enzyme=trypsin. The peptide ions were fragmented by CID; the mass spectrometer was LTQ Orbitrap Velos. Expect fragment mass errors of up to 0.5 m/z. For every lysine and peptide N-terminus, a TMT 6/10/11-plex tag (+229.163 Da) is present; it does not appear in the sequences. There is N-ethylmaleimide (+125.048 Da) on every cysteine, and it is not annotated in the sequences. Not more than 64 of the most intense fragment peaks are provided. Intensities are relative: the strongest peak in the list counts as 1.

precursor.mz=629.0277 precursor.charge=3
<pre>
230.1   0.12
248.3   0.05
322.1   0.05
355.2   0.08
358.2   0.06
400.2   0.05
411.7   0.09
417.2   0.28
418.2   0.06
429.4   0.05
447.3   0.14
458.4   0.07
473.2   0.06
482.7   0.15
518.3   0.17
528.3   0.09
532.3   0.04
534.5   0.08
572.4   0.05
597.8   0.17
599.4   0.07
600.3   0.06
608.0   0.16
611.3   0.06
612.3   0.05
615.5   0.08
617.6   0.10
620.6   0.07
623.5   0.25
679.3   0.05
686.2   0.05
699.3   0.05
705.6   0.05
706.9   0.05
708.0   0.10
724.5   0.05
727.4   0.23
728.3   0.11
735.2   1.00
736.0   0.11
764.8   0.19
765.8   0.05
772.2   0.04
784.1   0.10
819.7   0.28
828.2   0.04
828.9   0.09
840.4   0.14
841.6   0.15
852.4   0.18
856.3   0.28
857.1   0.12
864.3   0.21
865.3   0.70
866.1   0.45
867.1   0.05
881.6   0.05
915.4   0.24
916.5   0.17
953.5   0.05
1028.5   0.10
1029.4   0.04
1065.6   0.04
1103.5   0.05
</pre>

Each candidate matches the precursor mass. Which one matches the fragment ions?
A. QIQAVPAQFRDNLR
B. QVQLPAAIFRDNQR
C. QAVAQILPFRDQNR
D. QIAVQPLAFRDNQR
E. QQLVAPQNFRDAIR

C, which is QAVAQILPFRDQNR. Matching the b and y ions to the spectrum gives 8 for A, 8 for B, 13 for C, 9 for D and 5 for E.

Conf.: firm, 99%
Annotation: 417.2 y3, 532.3 y4, 679.3 y11^2, 764.8 y13^2, 358.2 b1, 429.4 b2, 528.3 b3, 727.4 b5, 840.4 b6, 953.5 b7, 735.2 b11^2, 856.3 b13^2, 400.2 y3-NH3, 1028.5 y8-NH3, 728.3 b5 M+1, 1029.4 y8-NH3 M+1